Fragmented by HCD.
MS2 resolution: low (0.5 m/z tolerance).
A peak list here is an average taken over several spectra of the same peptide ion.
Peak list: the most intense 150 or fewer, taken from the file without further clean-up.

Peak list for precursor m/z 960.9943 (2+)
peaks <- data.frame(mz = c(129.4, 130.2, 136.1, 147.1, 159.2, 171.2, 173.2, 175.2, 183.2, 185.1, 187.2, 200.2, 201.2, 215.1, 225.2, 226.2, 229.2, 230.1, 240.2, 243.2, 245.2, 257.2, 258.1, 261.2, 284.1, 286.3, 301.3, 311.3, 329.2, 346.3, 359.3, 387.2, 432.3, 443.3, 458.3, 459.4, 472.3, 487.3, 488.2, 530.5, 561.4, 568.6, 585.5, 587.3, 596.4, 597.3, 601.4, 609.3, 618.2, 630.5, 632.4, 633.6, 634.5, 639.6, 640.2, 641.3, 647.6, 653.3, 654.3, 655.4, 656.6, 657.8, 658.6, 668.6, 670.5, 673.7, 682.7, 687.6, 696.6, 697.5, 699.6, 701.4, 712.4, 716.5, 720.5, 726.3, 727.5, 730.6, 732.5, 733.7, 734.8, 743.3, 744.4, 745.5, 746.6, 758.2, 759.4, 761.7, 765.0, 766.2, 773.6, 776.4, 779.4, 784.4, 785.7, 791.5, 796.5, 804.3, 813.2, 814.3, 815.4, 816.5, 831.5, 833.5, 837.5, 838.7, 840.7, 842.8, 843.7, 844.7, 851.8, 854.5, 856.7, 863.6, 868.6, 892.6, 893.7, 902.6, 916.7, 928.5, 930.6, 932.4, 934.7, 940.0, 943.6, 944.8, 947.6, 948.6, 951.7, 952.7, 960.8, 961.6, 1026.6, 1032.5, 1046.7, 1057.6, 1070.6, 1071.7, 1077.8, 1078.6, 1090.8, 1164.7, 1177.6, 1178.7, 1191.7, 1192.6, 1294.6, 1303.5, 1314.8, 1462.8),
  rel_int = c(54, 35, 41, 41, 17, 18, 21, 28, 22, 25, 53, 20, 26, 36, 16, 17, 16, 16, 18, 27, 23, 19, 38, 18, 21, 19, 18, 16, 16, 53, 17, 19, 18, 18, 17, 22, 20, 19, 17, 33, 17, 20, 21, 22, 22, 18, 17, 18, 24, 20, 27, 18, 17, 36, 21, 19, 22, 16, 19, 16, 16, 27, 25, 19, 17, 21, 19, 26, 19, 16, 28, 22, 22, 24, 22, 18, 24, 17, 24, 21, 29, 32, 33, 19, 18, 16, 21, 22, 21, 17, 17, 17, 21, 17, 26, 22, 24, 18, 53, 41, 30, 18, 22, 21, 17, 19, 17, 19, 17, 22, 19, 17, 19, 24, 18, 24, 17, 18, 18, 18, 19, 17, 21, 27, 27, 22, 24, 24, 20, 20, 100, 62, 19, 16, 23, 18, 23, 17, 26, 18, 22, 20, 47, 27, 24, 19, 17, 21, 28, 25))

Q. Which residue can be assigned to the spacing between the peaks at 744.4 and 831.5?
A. The peaks are 87.1 apart, matching serine (S) with residue mass 87.0.

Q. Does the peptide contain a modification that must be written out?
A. No modifications to list.

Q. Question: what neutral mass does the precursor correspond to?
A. 1919.974 Da [(m/z − 1.00728) × 2].

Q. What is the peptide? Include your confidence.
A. SSFDGIHSFVNSIAIAQK
Confidence: 99%
Not ruled out: none found

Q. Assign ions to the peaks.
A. 346.3 y3; 1177.6 y11; 147.1 a2 or y1; 744.4 b7; 1314.8 y12; 175.2 b2; 943.6 y9; 1178.7 y11 13C; 1462.8 b14; 1191.7 b11; 1090.8 y10; 844.7 y8; 831.5 b8; 459.4 y4; 1192.6 b11 13C; 745.5 b7 13C; 257.2 y2-18; 730.6 y7; 329.2 y3-17